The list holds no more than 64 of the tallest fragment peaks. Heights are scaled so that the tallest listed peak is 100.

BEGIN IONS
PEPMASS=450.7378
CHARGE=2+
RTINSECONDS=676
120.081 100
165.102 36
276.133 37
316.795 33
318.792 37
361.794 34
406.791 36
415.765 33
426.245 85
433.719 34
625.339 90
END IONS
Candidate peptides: {"FQQAPGPR": 0.90}
Modifications: none
Elemental formula: C40H61N13O11
Explained intensity: 56%
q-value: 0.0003
Taxon: Escherichia coli
Measured neutral mass: 899.461 Da
Residues whose order the peaks leave open: F1-Q2, Q3-A4, P5-R8
Fragment assignments: 120.081 immonium F, 625.339 y6, 426.245 y4, 276.133 b2

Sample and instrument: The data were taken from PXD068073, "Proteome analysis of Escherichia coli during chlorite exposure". Species: Escherichia coli. Enzyme used for proteolysis: trypsin. Source instrument: Orbitrap Astral.